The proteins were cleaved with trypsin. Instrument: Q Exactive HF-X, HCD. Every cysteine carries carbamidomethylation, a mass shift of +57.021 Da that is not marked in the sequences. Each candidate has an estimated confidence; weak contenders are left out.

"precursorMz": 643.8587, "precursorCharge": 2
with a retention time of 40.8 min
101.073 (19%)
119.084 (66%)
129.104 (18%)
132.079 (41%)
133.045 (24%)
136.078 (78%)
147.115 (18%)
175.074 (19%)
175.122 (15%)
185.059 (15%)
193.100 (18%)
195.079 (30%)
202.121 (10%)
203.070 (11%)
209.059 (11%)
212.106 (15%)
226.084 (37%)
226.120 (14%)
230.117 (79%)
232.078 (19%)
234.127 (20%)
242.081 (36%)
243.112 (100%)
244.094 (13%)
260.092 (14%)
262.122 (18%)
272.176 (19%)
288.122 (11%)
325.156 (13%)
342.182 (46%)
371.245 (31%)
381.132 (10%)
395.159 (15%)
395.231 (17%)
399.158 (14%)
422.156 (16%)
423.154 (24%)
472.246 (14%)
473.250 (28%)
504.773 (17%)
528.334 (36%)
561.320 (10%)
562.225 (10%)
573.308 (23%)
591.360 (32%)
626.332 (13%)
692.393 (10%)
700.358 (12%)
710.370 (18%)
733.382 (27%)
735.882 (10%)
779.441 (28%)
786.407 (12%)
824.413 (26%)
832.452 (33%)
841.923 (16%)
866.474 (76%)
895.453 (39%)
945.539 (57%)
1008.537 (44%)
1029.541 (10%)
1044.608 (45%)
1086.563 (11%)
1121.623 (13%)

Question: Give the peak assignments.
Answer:
* 101.073 = imm(Q)
* 129.104 = y1-H2O
* 147.115 = y1
* 226.084 = b2-NH3
* 243.112 = b2
* 325.156 = b3-NH3
* 342.182 = b3
* 733.382 = y6
* 832.452 = y7
* 945.539 = y8
* 1044.608 = y9

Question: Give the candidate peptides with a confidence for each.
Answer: NQVLVNETELK
Match confidence: 99%
Probable co-eluting peptide: TQQTADYILANHSDVPR (3+, m/z 643.66): y1 175.122, b2 230.117, y2 272.176, y3 371.245, y5 573.308, y6 710.370, y7 824.413, y8 895.453, y9 1008.537, y10 1121.623